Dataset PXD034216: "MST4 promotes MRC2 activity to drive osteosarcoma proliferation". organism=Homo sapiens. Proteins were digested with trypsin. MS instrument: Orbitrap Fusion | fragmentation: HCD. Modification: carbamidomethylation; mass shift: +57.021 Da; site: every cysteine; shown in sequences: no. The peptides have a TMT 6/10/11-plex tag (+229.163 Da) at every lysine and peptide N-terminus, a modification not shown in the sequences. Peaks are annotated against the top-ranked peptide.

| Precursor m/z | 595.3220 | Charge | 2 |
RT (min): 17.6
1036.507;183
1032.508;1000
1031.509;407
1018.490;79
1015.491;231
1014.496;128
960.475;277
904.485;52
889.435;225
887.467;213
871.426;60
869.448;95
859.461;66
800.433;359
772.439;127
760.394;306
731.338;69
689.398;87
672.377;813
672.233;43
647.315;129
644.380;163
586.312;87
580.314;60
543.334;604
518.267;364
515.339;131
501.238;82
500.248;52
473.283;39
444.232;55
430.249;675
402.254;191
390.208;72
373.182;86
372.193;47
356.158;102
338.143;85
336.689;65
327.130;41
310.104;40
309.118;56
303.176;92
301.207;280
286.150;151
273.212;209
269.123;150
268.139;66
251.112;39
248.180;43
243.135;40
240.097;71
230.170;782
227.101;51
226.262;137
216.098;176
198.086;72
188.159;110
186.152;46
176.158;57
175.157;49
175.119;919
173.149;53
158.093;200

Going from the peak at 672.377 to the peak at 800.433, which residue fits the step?
The two peaks differ by 128.056; this matches glutamine (Q), residue mass 128.059.

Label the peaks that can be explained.
  158.093 y1-NH3
  175.119 y1
  198.086 internal QS-H2O
  216.098 internal QS
  230.170 cleaved tag
  243.135 internal EI
  273.212 a1
  286.150 y2-NH3
  301.207 b1
  303.176 y2
  373.182 y3-NH3
  390.208 y3
  402.254 a2
  430.249 b2
  501.238 y4-NH3
  515.339 a3
  518.267 y4
  543.334 b3
  586.312 parent-H2O++
  644.380 a4
  647.315 y5
  672.377 b4
  760.394 y6
  772.439 a5
  800.433 b5
  869.448 b6-H2O
  871.426 y7-H2O
  887.467 b6
  889.435 y7

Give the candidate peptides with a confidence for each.
AEIEQSQR
Estimated confidence: 99%

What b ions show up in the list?
b1, b2, b3, b4, b5 and b6.

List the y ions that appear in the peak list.
y1, y2, y3, y4, y5, y6 and y7.

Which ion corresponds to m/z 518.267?
m/z 518.267 is identified as y4, representing the last 4 residues (QSQR), charge 1+.